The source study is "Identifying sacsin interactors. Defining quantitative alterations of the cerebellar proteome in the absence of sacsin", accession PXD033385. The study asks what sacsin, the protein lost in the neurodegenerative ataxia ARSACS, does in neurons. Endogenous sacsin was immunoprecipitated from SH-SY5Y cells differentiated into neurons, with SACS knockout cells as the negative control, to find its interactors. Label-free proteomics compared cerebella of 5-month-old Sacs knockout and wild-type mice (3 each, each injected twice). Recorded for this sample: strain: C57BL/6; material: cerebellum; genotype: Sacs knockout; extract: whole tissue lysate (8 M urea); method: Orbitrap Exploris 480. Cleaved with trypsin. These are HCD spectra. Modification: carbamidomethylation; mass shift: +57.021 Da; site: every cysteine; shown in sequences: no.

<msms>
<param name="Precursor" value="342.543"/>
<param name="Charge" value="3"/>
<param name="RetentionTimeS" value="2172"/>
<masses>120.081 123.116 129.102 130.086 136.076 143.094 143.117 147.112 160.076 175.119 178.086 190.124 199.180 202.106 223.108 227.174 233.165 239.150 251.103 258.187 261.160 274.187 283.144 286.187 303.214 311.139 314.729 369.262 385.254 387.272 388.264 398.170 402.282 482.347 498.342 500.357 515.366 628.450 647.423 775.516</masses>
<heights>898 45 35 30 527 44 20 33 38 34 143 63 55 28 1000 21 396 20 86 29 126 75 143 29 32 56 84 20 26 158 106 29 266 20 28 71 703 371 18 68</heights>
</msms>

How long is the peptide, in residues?
8 amino acid residues.

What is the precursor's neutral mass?
Applying (m/z − 1.00728) × 3 yields 1024.607 Da.

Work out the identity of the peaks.
immonium F 120.081; y1-H2O 129.102; y1-NH3 130.086; immonium Y 136.076; y1 147.112; internal-LI-CO 199.180; a2 223.108; internal-LI 227.174; internal-FL-CO 233.165; b2 251.103; y4++ 258.187; internal-FL 261.160; internal-YF-CO 283.144; y2-NH3 286.187; y2 303.214; internal-YF 311.139; y5++ 314.729; internal-IVR 369.262; y3-NH3 385.254; y6++ 388.264; b3 398.170; y3 402.282; internal-LIVR 482.347; y4-NH3 498.342; y4 515.366; y5 628.450; y6 775.516

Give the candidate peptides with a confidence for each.
SYFLIVRK
Certainty: very strong, 99%

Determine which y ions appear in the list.
y1, y2, y3, y4, y5 and y6.